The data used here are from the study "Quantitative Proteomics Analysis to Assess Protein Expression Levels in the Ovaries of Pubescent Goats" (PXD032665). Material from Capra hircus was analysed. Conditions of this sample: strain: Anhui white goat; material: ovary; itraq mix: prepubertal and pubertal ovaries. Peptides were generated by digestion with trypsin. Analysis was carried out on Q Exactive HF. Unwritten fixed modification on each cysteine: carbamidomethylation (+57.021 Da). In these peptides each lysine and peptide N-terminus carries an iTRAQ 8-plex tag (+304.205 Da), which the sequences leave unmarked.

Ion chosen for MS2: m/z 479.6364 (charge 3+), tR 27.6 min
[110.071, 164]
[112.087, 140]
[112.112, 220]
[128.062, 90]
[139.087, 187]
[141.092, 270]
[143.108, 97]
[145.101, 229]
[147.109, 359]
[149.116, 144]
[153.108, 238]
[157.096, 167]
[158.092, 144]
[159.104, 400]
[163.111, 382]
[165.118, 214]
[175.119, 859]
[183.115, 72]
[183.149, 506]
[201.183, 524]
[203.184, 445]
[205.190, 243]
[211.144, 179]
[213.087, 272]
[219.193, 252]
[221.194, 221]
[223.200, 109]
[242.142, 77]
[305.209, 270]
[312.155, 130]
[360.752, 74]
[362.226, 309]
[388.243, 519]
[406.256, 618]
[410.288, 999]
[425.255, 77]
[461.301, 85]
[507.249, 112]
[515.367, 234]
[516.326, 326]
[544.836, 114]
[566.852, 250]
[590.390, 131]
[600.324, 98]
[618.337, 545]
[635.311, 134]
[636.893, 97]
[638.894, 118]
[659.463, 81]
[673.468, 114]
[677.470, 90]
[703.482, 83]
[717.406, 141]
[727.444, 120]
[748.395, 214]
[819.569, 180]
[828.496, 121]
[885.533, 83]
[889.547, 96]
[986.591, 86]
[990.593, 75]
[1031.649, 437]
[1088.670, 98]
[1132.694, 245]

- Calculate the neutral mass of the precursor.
  The calculation (m/z − 1.00728) × 3 returns 1435.887 Da.

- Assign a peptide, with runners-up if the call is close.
  TPDVLKR (confident)

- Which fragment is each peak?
  - 175.119: y1
- 360.752: y3^2
- 819.569: y4
- 410.288: y4^2
- 1031.649: y6
- 516.326: y6^2
- 406.256: b1
- 618.337: b3
- 717.406: b4
- 158.092: y1-17
- 590.390: y2-17
- 703.482: y3-17
- 600.324: b3-18
- 312.155: int(PDV)
- 112.087: Imm-R-17
- 305.209: tag ion

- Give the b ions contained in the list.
  b1, b3 and b4.